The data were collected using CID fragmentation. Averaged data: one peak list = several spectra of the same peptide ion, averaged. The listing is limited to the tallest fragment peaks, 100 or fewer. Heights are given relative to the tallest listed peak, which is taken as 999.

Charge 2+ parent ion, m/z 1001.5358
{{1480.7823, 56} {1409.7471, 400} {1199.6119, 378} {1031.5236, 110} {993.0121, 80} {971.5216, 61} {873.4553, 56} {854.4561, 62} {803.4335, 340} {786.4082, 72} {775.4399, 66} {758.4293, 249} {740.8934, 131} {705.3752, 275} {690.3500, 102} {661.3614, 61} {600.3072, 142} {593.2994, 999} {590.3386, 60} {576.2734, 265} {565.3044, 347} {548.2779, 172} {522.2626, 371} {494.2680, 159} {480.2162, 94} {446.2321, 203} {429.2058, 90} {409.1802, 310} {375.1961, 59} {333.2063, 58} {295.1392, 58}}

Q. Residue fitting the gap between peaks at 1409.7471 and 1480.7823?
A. The gap comes to 71.0352. The residue that fits is alanine (A), residue mass 71.0371.

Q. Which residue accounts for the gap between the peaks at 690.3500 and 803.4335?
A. The residue mass of leucine or isoleucine (L/I) is 113.0841, which matches the gap of 113.0835.

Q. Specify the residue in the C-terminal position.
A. Lysine, symbol K.

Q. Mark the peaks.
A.
333.2063: y3 +VSK
590.3386: y6 +TGV
758.4293: y8 +PA
873.4553: y9 +D
1031.5236: y11 +GT
1199.6119: y13 +PA
600.3072: y13²⁺
1409.7471: y15 +PL
705.3752: y15²⁺
1480.7823: y16 +A
740.8934: y16²⁺
854.4561: y18²⁺ +NL
295.1392: b2 +FF
409.1802: b3 +N
522.2626: b4 +L
593.2994: b5 +A
690.3500: b6 +P
803.4335: b7 +L
971.5216: b9 +PA
576.2734: b5-NH3
786.4082: b7-NH3
494.2680: a4
565.3044: a5
775.4399: a7
993.0121: parent-NH3²⁺
375.1961: internal FNL
446.2321: internal FNLA

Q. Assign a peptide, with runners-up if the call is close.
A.
#1 FFNLAPLPAGTDPATGVVSK (prob. 99%)

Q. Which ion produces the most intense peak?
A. m/z 593.2994 is due to b5, that is, the first 5 residues (FFNLA), charge 1+.

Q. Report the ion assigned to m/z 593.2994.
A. The m/z 593.2994 peak is b5, meaning the first 5 residues (FFNLA), charge 1+.